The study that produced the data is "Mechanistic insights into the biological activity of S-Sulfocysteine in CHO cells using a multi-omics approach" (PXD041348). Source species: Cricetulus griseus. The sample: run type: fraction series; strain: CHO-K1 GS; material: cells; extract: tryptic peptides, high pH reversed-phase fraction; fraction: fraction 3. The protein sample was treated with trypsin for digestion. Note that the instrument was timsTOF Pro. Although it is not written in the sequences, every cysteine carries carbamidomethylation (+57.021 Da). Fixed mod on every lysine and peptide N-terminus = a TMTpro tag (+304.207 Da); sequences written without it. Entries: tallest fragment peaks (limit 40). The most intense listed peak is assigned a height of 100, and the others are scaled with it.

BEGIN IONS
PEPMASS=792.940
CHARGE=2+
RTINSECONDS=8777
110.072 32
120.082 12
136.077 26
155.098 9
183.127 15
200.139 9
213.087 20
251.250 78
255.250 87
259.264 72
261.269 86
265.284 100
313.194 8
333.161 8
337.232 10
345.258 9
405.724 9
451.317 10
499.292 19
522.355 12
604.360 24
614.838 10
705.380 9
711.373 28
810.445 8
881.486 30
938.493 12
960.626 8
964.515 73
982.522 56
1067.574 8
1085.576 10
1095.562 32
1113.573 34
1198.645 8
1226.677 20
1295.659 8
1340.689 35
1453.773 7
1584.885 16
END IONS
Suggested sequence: GHPDVATMLNIL (prob. 0.99)
Modifications: only the fixed ones
Molecular formula: C64[13C]7H118N16[15N]2O20S
Bonds covered: 8 of 11
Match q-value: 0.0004
Measured neutral mass: 1583.865 Da
Termini: one end was not made by the enzyme
Order taken from the database: G1-H2, P3-D4, L9-N10
What each peak is:
964.52 b7-H2O
982.52 b7
1340.69 b10
1113.57 b8
1095.56 b8-H2O
110.07 immonium H
881.49 b6
711.37 b4
499.29 b2
1085.58 a8
810.45 b5
1453.77 b11